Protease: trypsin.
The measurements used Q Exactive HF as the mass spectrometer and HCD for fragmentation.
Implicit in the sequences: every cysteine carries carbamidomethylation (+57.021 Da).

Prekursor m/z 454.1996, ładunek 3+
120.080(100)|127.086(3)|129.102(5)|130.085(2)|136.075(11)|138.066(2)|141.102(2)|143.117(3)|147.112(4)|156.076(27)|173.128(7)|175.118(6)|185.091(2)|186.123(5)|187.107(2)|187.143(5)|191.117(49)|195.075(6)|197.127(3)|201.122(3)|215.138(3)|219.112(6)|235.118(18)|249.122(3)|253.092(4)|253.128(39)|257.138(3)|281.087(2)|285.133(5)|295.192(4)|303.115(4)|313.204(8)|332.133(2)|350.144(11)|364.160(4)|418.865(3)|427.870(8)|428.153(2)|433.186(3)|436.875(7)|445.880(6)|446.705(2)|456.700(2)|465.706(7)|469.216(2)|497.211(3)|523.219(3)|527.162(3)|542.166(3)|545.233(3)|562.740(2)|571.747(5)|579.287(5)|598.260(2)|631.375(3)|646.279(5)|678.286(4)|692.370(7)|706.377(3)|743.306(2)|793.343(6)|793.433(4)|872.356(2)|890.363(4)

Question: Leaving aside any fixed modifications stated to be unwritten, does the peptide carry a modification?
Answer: None to report.

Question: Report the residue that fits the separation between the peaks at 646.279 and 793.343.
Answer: A difference of 147.064 is observed; it matches phenylalanine (F), residue mass 147.068.

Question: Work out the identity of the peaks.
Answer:
mz,ion
120.080,imm. F
191.117,a2
253.128,y2
156.076,y1
235.118,y2-H2O
136.075,imm. Y
350.144,int. PDH
465.706,y7++
219.112,b2
793.343,y6
646.279,y5
571.747,y9++
285.133,int. HF
253.092,int. DH
364.160,y3-H2O
523.219,y8++
249.122,int. FT
497.211,int. FPDH
257.138,int. HF-CO
545.233,y4
138.066,y1-H2O
456.700,y7-H2O++
598.260,int. PDHFT
562.740,y9-H2O++

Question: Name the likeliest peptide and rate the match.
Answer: AFPDHFTYEPH (confidence 0.99)

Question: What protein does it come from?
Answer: Glycogen [starch] synthase, muscle (Gys1, Q9Z1E4), residues 616 to 626.

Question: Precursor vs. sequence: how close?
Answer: The expected m/z is 454.2034, making the error -8.4 ppm.